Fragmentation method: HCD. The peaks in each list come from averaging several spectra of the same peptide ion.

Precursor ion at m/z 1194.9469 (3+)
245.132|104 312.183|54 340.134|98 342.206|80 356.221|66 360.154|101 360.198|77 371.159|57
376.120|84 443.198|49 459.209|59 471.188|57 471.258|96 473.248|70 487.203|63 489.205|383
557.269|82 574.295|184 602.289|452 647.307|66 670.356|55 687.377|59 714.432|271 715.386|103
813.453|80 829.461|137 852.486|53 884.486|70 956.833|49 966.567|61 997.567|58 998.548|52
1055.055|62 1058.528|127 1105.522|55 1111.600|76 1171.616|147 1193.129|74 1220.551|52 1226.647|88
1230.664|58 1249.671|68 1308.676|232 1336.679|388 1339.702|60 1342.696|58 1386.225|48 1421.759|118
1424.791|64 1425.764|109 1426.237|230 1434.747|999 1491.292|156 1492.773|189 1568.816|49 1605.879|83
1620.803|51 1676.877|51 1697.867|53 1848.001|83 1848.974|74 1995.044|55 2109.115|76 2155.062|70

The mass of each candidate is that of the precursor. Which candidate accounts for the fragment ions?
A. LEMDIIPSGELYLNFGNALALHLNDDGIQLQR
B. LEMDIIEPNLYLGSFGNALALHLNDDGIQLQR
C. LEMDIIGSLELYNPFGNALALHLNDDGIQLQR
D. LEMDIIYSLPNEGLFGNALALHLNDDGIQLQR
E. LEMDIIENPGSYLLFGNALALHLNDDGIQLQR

A

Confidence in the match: 99%
Peaks accounted for:
1434.747 y26^2
602.289 b5
489.205 b4
714.432 y6
1308.676 y11
574.295 a5
1491.292 y27^2
1171.616 y10
829.461 y7
1058.528 y9
1421.759 y12
715.386 b6
376.120 internal-EMD
1605.879 y14
1848.001 y17
342.206 internal-DII
1111.600 y20^2
2109.115 y19
1193.129 y21^2
1848.974 y17 M+1
473.248 internal-MDII
1249.671 y22^2
647.307 internal-PSGELY
1055.055 y19^2
687.377 a6
1342.696 y24^2
471.188 b4-H2O
371.159 internal-PSGE
1995.044 y18
1386.225 y25^2